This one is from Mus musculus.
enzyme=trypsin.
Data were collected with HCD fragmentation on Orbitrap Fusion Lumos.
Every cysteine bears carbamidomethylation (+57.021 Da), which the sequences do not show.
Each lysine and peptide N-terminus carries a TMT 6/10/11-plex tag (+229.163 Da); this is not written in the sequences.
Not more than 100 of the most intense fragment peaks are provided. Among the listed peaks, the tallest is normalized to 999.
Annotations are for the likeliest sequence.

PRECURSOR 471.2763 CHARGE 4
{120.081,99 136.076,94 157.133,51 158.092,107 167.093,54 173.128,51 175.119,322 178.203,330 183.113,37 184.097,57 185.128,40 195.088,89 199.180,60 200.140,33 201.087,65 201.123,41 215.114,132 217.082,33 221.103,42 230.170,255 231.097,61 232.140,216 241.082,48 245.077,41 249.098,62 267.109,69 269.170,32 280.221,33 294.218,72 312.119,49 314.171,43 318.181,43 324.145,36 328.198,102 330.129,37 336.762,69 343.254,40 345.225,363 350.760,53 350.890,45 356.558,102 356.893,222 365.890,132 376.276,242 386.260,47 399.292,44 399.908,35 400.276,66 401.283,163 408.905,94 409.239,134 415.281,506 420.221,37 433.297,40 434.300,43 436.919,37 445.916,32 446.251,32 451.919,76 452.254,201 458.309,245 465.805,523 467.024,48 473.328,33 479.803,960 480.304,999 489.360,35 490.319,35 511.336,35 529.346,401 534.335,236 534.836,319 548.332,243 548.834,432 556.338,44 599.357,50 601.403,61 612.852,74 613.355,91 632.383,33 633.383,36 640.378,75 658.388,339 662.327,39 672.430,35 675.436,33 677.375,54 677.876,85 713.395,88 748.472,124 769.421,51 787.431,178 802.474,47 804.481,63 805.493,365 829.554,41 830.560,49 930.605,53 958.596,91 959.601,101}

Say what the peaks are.
158.092 (y1-NH3), 175.119 (y1), 215.114 (y2-NH3), 230.170 (whole tag), 232.140 (y2), 294.218 (b1(2+)), 312.119 (EEA-H2O internal), 314.171 (EAL internal), 328.198 (y3-NH3), 330.129 (EEA internal), 345.225 (y3), 350.760 (b2(2+)), 365.890 (b5(3+)), 408.905 (b6(3+)), 409.239 (b6(3+) M+1), 415.281 (b3(2+)), 451.919 (b7(3+)), 458.309 (y4), 467.024 (p-NH3(4+)), 479.803 (b4(2+)), 480.304 (b4(2+) M+1), 529.346 (y5), 548.332 (b5(2+)), 612.852 (b6(2+)), 613.355 (b6(2+) M+1), 640.378 (y6-H2O), 658.388 (y6), 677.375 (b7(2+)), 677.876 (b7(2+) M+1), 787.431 (y7), 829.554 (b3), 930.605 (a4), 958.596 (b4), 959.601 (b4 M+1)

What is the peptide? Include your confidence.
KLEEHEEALLGR, secure

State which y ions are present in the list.
y1, y2, y3, y4, y5, y6 and y7.

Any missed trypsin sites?
Yes; the enzyme missed 1, after K1.